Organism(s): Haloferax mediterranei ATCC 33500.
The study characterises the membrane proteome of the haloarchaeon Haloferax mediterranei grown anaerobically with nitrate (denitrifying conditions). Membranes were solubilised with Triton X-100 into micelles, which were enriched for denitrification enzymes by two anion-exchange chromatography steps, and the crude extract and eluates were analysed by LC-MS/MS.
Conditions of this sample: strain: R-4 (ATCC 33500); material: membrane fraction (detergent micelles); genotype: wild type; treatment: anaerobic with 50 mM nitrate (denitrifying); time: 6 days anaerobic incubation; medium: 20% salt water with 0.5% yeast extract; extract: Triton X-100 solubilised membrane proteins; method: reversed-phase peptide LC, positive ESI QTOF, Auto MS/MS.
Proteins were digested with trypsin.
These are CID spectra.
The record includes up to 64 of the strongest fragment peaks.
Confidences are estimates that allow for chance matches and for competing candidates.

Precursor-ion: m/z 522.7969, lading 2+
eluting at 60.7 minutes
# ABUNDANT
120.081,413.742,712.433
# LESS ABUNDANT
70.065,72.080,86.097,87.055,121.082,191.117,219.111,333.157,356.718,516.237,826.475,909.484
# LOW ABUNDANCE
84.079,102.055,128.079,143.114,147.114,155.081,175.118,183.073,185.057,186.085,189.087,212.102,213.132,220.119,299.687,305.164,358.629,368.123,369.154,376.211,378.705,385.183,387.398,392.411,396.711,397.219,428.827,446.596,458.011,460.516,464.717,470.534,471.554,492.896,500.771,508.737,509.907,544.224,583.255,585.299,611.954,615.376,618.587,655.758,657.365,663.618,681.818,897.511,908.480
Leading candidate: FANPVEVIR
Probability: 0.99
Runners-up: none in contention
PTMs: none
Calculated mass: 1043.5764 Da
Error: +2.7 ppm
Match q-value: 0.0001
Measured neutral mass: 1043.579 Da
Stretches of unproven order: V5-I8
Fragment assignments:
- 175.118: y1
- 615.376: y5
- 712.433: y6
- 356.718: y6++
- 826.475: y7
- 413.742: y7++
- 897.511: y8
- 219.111: b2
- 333.157: b3
- 191.117: a2
- 305.164: a3
- 186.085: int(AN)
- 212.102: int(NP)
- 70.065: Imm-P
- 72.080: Imm-V
- 86.097: Imm-L/I
- 87.055: Imm-N
- 102.055: Imm-E
- 120.081: Imm-F